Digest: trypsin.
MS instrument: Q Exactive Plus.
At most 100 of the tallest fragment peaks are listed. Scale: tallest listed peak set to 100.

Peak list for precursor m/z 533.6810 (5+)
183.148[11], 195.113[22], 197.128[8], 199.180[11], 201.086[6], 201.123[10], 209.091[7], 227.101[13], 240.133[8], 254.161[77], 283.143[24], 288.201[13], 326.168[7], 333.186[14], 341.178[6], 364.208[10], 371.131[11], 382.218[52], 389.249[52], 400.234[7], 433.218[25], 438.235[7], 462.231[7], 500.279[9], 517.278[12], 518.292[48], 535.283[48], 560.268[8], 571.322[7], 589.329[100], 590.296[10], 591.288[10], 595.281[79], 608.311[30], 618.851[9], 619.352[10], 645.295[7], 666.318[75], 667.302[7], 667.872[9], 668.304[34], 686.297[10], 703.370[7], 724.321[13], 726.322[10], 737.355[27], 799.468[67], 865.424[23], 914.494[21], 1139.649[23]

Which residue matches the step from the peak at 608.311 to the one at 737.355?
It works out to 129.044, which fits glutamate (E) (residue mass 129.043).

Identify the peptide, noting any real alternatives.
RPQPEEPPREDPPPKDPLAETIR
Match confidence: 0.99

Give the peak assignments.
int PP (195.11) | int AE (201.09) | int PE-H2O (209.09) | int PE (227.10) | b2 (254.16) | y2 (288.20) | int DPL (326.17) | int PKD (341.18) | b3-H2O (364.21) | b3 (382.22) | y3 (389.25) | y7²⁺ (400.23) | int PPKD (438.24) | y4-H2O (500.28) | y4 (518.29) | b9-H2O²⁺ (535.28) | y5-H2O (571.32) | y5 (589.33) | b5-H2O (590.30) | b5-NH3 (591.29) | int PPRED (595.28) | b5 (608.31) | y11²⁺ (618.85) | y11²⁺ 13C (619.35) | b11²⁺ (666.32) | b6 (737.36) | y7 (799.47) | y8 (914.49) | y10 (1139.65)

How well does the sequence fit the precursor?
The computed m/z is 533.6806; the error is therefore +0.7 ppm.

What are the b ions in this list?
b2, b3, b5, b6 and b11.